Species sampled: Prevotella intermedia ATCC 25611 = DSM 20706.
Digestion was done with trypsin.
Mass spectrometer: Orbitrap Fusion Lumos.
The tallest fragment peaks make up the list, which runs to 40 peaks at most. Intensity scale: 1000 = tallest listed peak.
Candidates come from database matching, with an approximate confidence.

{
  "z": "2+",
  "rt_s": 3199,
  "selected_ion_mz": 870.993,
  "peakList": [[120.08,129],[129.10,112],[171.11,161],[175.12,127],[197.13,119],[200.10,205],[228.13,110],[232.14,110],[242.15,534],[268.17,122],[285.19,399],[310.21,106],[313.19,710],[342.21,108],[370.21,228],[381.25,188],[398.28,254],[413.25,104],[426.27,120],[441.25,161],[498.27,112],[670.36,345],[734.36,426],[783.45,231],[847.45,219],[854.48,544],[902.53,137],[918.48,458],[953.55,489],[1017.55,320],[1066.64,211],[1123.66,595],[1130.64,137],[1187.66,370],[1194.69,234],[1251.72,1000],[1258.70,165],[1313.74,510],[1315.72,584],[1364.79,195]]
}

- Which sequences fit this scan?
  LGAAIGAGLVAIGAGM[Oxidation]GIGR
Reliability: 0.99
Other candidates: none close

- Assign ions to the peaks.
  {"y1 +R": 175.12, "y2 +G": 232.14, "y8": 734.36, "y9 +I": 847.45, "y10 +A": 918.48, "y11 +V": 1017.55, "y12 +L": 1130.64, "y13 +G": 1187.66, "y14 +A": 1258.70, "y15 +G": 1315.72, "b2 +LG": 171.11, "b3 +A": 242.15, "b4 +A": 313.19, "b5 +I": 426.27, "y8-CH4SO": 670.36, "y9-CH4SO": 783.45, "y10-CH4SO": 854.48, "y11-CH4SO": 953.55, "y12-CH4SO": 1066.64, "y13-CH4SO": 1123.66, "y14-CH4SO": 1194.69, "y15-CH4SO": 1251.72, "y16-CH4SO": 1364.79, "a4": 285.19, "a5": 398.28, "int(GAA)": 200.10, "int(GIG)": 228.13}